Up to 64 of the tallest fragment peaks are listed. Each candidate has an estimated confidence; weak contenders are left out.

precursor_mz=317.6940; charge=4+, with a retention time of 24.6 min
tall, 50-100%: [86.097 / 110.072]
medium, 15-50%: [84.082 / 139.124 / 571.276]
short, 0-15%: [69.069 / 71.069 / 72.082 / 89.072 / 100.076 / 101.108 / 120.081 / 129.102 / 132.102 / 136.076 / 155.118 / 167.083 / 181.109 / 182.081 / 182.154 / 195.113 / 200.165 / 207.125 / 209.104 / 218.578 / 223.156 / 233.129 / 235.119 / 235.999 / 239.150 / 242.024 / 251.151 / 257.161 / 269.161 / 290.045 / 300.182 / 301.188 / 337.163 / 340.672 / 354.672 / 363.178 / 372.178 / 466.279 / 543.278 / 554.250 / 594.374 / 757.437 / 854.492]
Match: KTAIPYKRKY (confident, 99%)
Formula: C60H98N16O14
Monoisotopic mass: 1266.7448 Da
Mass error: +1.6 ppm
Share of listed intensity explained: 40%
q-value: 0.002
Observed mass: 1266.747 Da
Peaks accounted for: immonium L/I (86.097), immonium K-NH3 (84.082), y5 (757.437), y4 (594.374), immonium Y (136.076), b3 (301.188), y6 (854.492), y3 (466.279), y1 (182.081), a1 (101.108)

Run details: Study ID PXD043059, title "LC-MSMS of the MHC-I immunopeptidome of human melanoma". Source species: Homo sapiens. Recorded for this sample: extract: MHC class I immunoprecipitated peptides. No enzymatic digestion preceded the measurement of these peptides. Mass spectrometer: orbitrap.